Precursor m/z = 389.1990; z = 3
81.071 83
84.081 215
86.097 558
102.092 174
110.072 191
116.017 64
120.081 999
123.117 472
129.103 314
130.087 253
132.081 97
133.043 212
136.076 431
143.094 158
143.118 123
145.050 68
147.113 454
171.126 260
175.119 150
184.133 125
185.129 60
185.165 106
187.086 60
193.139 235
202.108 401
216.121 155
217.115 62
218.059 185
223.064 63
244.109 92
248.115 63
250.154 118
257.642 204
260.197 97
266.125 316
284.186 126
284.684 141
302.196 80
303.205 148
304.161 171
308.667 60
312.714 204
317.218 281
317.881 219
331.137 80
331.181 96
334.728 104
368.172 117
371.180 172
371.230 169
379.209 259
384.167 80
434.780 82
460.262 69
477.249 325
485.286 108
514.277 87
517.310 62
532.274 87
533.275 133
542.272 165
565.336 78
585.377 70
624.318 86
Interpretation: GAHIYFC(+57.02)GLK
Confidence: very strong
Modifications: carbamidomethylation on C7; Chemical formula: C54H80N14O13S; Calculated mass: 1164.5750 Da; Explained intensity: 46%; Backbone bonds with an ion: 7 of 9; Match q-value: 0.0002
Fragment matches: 84.081 -> K-NH3 immonium, 86.097 -> L/I immonium, 110.072 -> H immonium, 120.081 -> F immonium, 129.103 -> y1-H2O, 130.087 -> y1-NH3, 133.043 -> C(cam) immonium, 136.076 -> Y immonium, 147.113 -> y1, 248.115 -> b3-H2O, 260.197 -> y2, 266.125 -> b3, 317.218 -> y3, 379.209 -> b4, 477.249 -> y4, 514.277 -> a5, 542.272 -> b5, 624.318 -> y5

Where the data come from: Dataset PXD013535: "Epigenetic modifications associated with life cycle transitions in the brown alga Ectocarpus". Sample from Ectocarpus siliculosus. Experimental condition: strain: Ec32; material: histones from isolated nuclei; extract: acid-extracted histones, SDS-PAGE gel band, protease digest. Proteolysis was carried out with trypsin. The measurements used Q Exactive HF-X as the mass spectrometer and HCD for fragmentation.